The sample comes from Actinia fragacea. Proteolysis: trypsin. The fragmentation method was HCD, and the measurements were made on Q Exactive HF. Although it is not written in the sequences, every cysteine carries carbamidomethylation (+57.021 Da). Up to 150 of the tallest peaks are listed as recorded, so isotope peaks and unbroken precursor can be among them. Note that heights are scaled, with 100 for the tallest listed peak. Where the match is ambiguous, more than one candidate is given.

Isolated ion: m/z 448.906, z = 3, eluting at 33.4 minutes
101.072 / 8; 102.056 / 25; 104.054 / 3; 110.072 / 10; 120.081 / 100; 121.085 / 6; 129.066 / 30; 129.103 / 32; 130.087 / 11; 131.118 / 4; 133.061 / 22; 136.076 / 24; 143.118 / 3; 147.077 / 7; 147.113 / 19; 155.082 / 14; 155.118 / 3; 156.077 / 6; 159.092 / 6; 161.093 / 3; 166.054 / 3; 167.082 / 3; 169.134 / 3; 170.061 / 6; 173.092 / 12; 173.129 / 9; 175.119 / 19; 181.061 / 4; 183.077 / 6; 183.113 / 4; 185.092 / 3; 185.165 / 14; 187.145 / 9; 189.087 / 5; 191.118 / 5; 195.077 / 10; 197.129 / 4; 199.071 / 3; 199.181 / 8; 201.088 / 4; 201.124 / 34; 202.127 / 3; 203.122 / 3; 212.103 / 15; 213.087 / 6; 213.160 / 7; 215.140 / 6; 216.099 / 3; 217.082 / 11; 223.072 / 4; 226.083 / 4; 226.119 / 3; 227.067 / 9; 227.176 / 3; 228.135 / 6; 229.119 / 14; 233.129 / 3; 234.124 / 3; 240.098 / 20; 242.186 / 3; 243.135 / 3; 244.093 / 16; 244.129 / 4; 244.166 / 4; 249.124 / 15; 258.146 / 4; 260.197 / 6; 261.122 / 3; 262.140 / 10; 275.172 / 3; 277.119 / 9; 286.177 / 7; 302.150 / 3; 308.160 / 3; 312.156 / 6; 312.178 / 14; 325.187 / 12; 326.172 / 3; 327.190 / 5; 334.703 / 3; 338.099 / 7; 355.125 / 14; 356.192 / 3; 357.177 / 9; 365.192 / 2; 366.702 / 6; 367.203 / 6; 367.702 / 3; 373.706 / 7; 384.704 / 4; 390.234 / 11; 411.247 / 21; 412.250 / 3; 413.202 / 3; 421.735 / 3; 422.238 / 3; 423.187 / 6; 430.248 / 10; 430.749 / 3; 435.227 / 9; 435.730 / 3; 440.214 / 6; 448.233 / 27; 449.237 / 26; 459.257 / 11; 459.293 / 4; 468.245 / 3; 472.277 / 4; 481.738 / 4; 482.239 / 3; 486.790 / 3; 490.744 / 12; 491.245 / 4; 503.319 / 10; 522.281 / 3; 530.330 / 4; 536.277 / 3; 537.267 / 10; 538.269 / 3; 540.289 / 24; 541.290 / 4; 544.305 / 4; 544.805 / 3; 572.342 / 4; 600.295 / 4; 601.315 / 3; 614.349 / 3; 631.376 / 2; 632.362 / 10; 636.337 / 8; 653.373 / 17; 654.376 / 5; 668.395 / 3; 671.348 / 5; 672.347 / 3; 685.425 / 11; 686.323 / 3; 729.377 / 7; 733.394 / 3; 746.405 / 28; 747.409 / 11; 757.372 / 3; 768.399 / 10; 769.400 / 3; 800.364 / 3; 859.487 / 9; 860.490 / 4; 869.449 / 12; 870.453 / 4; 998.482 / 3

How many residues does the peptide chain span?
Residue count: 11.

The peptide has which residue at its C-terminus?
K, that is, lysine.

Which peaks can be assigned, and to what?
147.113 is y(1) +K, 262.140 is y(2) +D, 390.234 is y(3) +K, 503.319 is y(4) +I, 632.362 is y(5) +E, 746.405 is y(6) +N, 373.706 is y(6)++, 859.487 is y(7) +I, 430.248 is y(7)++, 486.790 is y(8)++ +L, 544.305 is y(9)++ +D, 129.103 is y(1)-H2O, 130.087 is y(1)-NH3, 244.129 is y(2)-H2O, 614.349 is y(5)-H2O, 729.377 is y(6)-NH3, 365.192 is y(6)-NH3++, 421.735 is y(7)-NH3++, 240.098 is b(2)-H2O, 355.125 is b(3)-H2O, 102.056 is a(1), 101.072 is imm. Q, 430.749 is y(7)++ 13C, 544.805 is y(9)++ 13C, 747.409 is y(6) 13C, 860.490 is y(7) 13C

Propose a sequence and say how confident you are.
EQDLINEIKDK (99%)

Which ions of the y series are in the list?
y1, y2, y3, y4, y5, y6, y7, y8 and y9.

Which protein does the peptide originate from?
Eukaryotic translation initiation factor 5A (LOC116291404, A0A6P8HHL6, Actinia tenebrosa), residues 115 to 125.

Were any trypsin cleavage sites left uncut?
It contains 1, located after K9.

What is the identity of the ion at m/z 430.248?
Peak m/z 430.248 -> y(7)++: the last 7 residues (INEIKDK), charge 2+.